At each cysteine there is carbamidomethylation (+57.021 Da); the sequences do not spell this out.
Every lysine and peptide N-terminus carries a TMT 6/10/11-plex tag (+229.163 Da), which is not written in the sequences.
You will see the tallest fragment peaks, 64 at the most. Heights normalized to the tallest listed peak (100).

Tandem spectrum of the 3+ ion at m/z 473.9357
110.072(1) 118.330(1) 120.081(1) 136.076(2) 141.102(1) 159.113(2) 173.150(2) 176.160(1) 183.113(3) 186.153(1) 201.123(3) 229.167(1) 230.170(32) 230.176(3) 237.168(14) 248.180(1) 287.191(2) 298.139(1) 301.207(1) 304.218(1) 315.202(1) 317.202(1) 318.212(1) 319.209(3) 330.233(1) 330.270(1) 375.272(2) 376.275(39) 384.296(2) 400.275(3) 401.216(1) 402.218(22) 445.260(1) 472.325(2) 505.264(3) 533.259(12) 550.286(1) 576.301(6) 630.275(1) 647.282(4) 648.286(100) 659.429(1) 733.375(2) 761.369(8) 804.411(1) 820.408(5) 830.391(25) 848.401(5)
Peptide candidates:
#1 GDMDISVPK [99%]
Modifications: only the fixed ones
Cleavages seen: 8 of 8
Species: Homo sapiens
Observed mass: 1418.785 Da
Order not shown by the fragments: none
Identified fragments:
110.072(1) [?] 118.330(1) [?] 120.081(1) [?] 136.076(2) [?] 141.102(1) [?] 159.113(2) [?] 173.150(2) [?] 176.160(1) [?] 183.113(3) [IS-H2O internal] 186.153(1) [?] 201.123(3) [IS internal] 229.167(1) [?] 230.170(32) [cleaved tag] 230.176(3) [?] 237.168(14) [y2^2] 248.180(1) [?] 287.191(2) [b1] 298.139(1) [?] 301.207(1) [?] 304.218(1) [?] 315.202(1) [?] 317.202(1) [?] 318.212(1) [?] 319.209(3) [?] 330.233(1) [?] 330.270(1) [?] 375.272(2) [?] 376.275(39) [y1] 384.296(2) [?] 400.275(3) [?] 401.216(1) [?] 402.218(22) [b2] 445.260(1) [?] 472.325(2) [?] 505.264(3) [a3] 533.259(12) [b3] 550.286(1) [?] 576.301(6) [?] 630.275(1) [b4-H2O] 647.282(4) [?] 648.286(100) [b4] 659.429(1) [y4] 733.375(2) [a5] 761.369(8) [b5] 804.411(1) [?] 820.408(5) [a6] 830.391(25) [b6-H2O] 848.401(5) [b6]

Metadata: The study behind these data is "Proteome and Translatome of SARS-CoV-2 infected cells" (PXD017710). Species sampled: Homo sapiens. Recorded for this sample: run type: fraction series; material: cells; fraction: 3. Protease: trypsin. Instrument: Q Exactive HF; fragmentation: HCD.